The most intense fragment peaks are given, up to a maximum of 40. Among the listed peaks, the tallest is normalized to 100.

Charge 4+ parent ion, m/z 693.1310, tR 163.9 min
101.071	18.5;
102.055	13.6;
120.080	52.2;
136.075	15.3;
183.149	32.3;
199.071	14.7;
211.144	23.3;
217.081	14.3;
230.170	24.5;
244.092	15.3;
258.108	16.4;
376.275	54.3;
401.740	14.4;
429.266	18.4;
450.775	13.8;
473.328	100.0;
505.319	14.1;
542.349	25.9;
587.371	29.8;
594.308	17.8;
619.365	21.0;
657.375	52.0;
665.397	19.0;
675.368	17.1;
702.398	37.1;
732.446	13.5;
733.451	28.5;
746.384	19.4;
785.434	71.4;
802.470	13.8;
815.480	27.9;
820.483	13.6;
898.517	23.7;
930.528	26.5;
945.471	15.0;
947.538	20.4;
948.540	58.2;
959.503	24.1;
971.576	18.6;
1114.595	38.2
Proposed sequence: [TMT6plex]-QALDQLSEIGQDVSQLLDNPK[TMT6plex] - very strong, 99%
Mass error: -0.5 ppm | Explained intensity: 53%
Fragment matches:
mz,ion
376.275,y1
473.328,y2
587.371,y3
702.398,y4
815.480,y5
429.266,b2
542.349,b3
657.375,b4
785.434,b5
898.517,b6
1114.595,b8
199.071,internal SE-H2O
217.081,internal SE
244.092,internal DQ
101.071,imm(Q)
102.055,imm(E)
230.170,intact tag

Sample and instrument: organism=Felis catus. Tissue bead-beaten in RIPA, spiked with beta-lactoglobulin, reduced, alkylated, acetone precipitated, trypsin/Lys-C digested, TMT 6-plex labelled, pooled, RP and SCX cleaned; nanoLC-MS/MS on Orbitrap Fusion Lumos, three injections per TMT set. Conditions of this sample: material: kidney cortex. Digested with trypsin. Acquired on Orbitrap Fusion Lumos.